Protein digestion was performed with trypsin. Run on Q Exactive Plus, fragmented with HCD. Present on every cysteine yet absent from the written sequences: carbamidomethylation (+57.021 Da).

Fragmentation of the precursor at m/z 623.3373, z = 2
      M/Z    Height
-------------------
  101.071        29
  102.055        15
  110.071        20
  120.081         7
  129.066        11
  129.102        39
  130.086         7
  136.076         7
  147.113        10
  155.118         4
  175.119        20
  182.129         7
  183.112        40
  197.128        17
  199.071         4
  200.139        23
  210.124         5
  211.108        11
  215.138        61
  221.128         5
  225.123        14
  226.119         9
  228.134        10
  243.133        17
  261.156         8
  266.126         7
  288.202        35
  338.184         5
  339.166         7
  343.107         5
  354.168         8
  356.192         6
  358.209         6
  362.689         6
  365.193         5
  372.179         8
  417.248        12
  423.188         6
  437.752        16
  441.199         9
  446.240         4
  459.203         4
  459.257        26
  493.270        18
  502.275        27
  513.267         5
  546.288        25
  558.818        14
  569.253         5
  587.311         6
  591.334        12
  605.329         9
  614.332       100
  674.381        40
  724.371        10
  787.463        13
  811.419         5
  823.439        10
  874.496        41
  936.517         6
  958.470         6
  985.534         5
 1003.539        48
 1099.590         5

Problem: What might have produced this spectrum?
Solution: EIESLKEELR 99%

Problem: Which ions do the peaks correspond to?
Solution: 102.06 = a1; 175.12 = y1; 215.14 = a2; 225.12 = b2-H2O; 243.13 = b2; 288.20 = y2; 354.17 = b3-H2O; 372.18 = b3; 417.25 = y3; 437.75 = y7++; 441.20 = b4-H2O; 459.20 = b4; 493.27 = y8-H2O++; 502.28 = y8++; 546.29 = y4; 558.82 = y9++; 614.33 = parent-H2O++; 674.38 = y5; 787.46 = y6; 811.42 = b7-H2O; 874.50 = y7; 958.47 = b8; 985.53 = y8-H2O; 1003.54 = y8; 1099.59 = y9-NH3

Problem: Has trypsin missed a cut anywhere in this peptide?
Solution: The peptide has 1, after K6.